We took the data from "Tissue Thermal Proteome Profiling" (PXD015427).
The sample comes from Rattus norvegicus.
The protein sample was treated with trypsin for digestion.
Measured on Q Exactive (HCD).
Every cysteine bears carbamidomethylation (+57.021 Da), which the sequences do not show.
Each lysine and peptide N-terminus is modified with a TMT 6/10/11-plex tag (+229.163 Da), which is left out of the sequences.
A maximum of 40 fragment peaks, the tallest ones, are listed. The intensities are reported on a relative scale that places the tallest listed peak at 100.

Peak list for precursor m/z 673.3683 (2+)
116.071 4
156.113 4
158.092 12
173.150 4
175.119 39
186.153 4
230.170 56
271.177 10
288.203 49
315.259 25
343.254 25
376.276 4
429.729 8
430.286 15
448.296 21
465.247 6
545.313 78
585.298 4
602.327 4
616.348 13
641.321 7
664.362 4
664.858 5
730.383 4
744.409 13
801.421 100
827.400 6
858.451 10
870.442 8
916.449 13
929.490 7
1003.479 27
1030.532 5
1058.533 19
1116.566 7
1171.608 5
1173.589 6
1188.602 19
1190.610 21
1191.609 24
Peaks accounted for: y1-NH3 = 158.092; y1 = 175.119; tag ion = 230.170; y2-NH3 = 271.177; y2 = 288.203; a1 = 315.259; b1 = 343.254; b2 = 430.286; b3 = 545.313; y5-NH3 = 585.298; y5 = 602.327; b4 = 616.348; parent-H2O++ = 664.362; parent-NH3++ = 664.858; y6 = 730.383; b5 = 744.409; y7 = 801.421; b6 = 858.451; y8 = 916.449; b7 = 929.490; y9 = 1003.479; a8 = 1030.532; b8 = 1058.533; b9 = 1171.608
Peptide call: ISN(deam)AQNAELR [very strong, 99%]
Theoretical neutral mass: 1344.7200 Da
Protein's organism: Rattus norvegicus
Neutral mass: 1344.722 Da